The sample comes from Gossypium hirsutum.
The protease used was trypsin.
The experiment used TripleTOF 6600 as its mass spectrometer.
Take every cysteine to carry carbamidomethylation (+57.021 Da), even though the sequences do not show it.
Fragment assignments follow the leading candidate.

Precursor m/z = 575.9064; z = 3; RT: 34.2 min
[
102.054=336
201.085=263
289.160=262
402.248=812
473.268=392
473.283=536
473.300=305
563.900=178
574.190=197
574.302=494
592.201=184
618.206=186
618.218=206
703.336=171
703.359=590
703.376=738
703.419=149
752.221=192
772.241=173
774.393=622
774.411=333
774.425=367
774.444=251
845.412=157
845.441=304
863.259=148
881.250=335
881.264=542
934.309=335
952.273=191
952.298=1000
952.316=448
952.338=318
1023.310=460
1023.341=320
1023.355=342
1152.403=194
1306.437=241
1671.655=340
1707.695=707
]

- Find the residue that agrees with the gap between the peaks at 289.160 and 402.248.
  Subtraction gives 113.088, which matches the residue mass of leucine or isoleucine (L/I) (113.084).

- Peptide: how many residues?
  15 residues long.

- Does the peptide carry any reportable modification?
  Modified: yes (oxidation on M5).

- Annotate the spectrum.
  y2 +NR (289.160) | y3 +L (402.248) | y4 +A (473.283) | y6 +ET (703.376) | y7 +A (774.411) | y8 +A (845.441) | b2 +EA (201.085) | b5 +EDM(+15.99) (592.201) | b6 +C (752.221) | b7 +E (881.264) | b8 +A (952.298) | b9 +A (1023.341) | b10 +E (1152.403) | b5-H2O (574.190) | b7-H2O (863.259) | b8-H2O (934.309) | b12-H2O (1306.437) | a1 (102.054)

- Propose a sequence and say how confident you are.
  1. EAEDM(+15.99)CEAAETALNR (very high)

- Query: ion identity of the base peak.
  At m/z 952.298: b8, corresponding to the first 8 residues (EAEDMCEA), charge 1+.

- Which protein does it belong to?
  2S albumin seed storage protein (LOC107959765, A0A1U8PKJ6), residues 112 to 126.